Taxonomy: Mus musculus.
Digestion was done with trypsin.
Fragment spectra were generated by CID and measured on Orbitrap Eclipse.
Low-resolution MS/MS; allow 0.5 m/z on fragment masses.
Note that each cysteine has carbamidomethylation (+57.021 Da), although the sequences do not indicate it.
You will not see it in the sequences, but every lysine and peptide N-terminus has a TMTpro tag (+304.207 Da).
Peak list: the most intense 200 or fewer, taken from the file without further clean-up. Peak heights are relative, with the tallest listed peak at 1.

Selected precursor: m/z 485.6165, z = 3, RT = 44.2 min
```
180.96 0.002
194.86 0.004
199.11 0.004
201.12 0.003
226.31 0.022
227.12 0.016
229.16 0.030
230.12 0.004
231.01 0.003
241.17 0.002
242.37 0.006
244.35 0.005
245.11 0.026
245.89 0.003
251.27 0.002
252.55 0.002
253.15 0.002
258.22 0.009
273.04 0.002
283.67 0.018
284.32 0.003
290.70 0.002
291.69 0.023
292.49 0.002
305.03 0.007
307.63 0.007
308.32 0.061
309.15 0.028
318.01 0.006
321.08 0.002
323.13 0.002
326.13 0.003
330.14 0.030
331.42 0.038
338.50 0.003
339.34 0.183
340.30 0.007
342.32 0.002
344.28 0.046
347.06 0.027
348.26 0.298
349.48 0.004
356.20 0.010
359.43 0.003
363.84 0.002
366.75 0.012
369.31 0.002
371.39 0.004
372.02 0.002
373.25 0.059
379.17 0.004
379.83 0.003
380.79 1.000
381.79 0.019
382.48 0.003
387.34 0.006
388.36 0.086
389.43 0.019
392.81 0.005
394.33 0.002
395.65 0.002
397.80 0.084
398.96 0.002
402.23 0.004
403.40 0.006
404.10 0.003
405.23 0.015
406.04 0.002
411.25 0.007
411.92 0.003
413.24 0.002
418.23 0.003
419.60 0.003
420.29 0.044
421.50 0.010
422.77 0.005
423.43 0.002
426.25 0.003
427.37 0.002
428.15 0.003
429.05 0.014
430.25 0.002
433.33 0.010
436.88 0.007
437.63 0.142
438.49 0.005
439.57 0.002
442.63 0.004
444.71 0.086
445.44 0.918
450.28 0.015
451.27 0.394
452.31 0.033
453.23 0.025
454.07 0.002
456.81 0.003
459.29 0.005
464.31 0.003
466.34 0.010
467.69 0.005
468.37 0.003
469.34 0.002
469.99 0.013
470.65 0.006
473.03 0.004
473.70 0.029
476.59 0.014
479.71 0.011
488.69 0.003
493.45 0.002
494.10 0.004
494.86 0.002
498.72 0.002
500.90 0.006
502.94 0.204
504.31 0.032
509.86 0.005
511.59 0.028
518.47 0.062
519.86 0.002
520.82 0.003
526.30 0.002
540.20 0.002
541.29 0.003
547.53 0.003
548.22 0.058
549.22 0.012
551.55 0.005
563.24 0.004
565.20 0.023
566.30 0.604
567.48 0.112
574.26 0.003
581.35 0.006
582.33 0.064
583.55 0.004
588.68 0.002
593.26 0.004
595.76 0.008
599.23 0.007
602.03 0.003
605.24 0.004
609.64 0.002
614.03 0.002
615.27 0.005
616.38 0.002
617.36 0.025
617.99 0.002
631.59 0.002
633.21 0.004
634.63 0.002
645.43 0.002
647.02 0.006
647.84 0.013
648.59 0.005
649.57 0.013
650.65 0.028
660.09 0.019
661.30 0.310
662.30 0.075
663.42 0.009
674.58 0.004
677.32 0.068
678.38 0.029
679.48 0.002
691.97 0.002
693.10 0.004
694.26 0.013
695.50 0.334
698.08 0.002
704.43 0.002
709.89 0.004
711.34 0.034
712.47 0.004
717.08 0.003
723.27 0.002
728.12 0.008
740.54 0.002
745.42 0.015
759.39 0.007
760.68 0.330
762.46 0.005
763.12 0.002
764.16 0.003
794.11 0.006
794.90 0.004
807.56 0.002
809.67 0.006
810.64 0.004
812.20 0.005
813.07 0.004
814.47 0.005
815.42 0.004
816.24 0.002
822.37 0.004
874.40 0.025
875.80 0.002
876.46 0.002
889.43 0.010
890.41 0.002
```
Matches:
1) GAS[Formyl]IVEDK 85%
2) something unlisted 15%
Formula: C51[13C]14H109N11[15N]4O21
Theoretical neutral mass: 1453.8274 Da
Precursor mass error: +0.2 ppm
Intensity explained: 68%
Bond coverage: 5 of 7
Source protein: Glutamate dehydrogenase 1, mitochondrial (Glud1, P26443)
Order not shown by the fragments: G1-S3
Ion assignments:
451.27,y1
226.31,y1(2+)
566.30,y2
695.50,y3
348.26,y3(2+)
397.80,y4(2+)
548.22,b3
661.30,b4
380.79,b5(2+)
445.44,b6(2+)
677.32,y3-H2O
339.34,y3-H2O(2+)
502.94,b7(2+) or y6-H2O(2+)
452.31,y1 13C
549.22,b3 13C
567.48,y2 13C
662.30,b4 13C